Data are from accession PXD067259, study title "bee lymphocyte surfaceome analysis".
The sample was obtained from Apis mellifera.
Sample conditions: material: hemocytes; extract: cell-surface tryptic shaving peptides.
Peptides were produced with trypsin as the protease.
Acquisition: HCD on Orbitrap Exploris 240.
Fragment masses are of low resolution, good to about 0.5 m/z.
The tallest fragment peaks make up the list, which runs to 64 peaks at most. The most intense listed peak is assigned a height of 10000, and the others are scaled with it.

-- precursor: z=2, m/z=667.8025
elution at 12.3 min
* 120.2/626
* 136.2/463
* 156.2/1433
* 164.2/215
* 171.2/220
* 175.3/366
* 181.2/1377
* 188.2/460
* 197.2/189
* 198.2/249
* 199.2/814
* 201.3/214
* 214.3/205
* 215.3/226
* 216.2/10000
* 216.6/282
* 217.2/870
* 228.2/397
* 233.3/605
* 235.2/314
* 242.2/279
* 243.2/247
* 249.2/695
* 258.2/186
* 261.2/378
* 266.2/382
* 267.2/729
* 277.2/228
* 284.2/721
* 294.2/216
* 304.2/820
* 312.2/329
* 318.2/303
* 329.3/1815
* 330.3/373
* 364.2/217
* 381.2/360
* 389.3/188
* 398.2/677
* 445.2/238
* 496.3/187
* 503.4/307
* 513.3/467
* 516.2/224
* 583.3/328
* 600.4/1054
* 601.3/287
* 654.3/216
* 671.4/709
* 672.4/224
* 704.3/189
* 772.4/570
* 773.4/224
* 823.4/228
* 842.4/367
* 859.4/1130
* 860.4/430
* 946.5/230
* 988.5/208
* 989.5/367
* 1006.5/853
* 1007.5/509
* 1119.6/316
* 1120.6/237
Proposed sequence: SQIFSTASDNQH [99%]
Modifications: none
Molecular formula: C55H83N17O22
Precursor error: +0.4 ppm
Bond coverage: 10 of 11
Taxon: Apis mellifera
Cleavage: one end was not made by the enzyme
Ions assigned:
* 120.2/626 imm(F)
* 136.2/463 ?
* 156.2/1433 y1
* 164.2/215 ?
* 171.2/220 ?
* 175.3/366 ?
* 181.2/1377 ?
* 188.2/460 a2
* 197.2/189 ?
* 198.2/249 b2-H2O
* 199.2/814 b2-NH3
* 201.3/214 ?
* 214.3/205 ?
* 215.3/226 ?
* 216.2/10000 b2
* 216.6/282 ?
* 217.2/870 ?
* 228.2/397 ?
* 233.3/605 ?
* 235.2/314 ?
* 242.2/279 ?
* 243.2/247 ?
* 249.2/695 ?
* 258.2/186 ?
* 261.2/378 ?
* 266.2/382 y2-H2O
* 267.2/729 y2-NH3
* 277.2/228 ?
* 284.2/721 y2
* 294.2/216 ?
* 304.2/820 ?
* 312.2/329 b3-NH3
* 318.2/303 ?
* 329.3/1815 b3
* 330.3/373 ?
* 364.2/217 ?
* 381.2/360 y3-NH3
* 389.3/188 ?
* 398.2/677 y3
* 445.2/238 ?
* 496.3/187 y4-NH3
* 503.4/307 ?
* 513.3/467 y4
* 516.2/224 ?
* 583.3/328 y5-NH3
* 600.4/1054 y5
* 601.3/287 y5 M+1
* 654.3/216 y6-NH3
* 671.4/709 y6
* 672.4/224 y6 M+1
* 704.3/189 ?
* 772.4/570 y7
* 773.4/224 y7 M+1
* 823.4/228 ?
* 842.4/367 y8-NH3
* 859.4/1130 y8
* 860.4/430 y8 M+1
* 946.5/230 ?
* 988.5/208 y9-H2O
* 989.5/367 y9-NH3
* 1006.5/853 y9
* 1007.5/509 y9 M+1
* 1119.6/316 y10
* 1120.6/237 y10 M+1